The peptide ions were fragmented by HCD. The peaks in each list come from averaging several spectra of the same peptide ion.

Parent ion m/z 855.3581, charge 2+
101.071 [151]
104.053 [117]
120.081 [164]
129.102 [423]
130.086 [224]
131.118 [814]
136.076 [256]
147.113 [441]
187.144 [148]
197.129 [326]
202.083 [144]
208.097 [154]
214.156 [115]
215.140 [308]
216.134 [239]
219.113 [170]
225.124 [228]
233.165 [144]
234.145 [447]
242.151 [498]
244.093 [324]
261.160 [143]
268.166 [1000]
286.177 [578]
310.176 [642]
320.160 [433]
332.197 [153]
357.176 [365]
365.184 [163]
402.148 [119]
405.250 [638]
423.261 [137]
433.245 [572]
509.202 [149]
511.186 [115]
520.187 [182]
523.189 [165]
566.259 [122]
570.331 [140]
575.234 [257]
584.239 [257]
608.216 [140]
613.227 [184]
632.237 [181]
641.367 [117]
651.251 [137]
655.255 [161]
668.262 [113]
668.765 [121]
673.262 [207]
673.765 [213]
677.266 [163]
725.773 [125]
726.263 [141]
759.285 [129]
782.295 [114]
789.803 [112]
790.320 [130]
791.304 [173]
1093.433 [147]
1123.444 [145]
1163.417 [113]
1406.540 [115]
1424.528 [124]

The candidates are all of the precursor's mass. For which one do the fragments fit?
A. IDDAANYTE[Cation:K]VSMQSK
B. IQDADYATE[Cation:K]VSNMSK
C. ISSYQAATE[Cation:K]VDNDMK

B fits best. Count of matched b and y ions: 2 for A, 8 for B and 1 for C.

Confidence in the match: very strong
Explained peaks:
- 147.113: y1 +K
- 234.145: y2 +S
- 365.184: y3 +M
- 566.259: y5 +SN
- 584.239: y10^2+
- 677.266: y12^2+ +AD
- 242.151: b2 +IQ
- 357.176: b3 +D
- 129.102: y1-H2O
- 130.086: y1-NH3
- 216.134: y2-H2O
- 575.234: y10-H2O^2+
- 668.262: y12-H2O^2+
- 668.765: y12-NH3^2+
- 725.773: y13-H2O^2+
- 726.263: y13-NH3^2+
- 789.803: y14-H2O^2+
- 225.124: b2-NH3
- 214.156: a2
- 101.071: imm(Q)
- 104.053: imm(M)
- 136.076: imm(Y)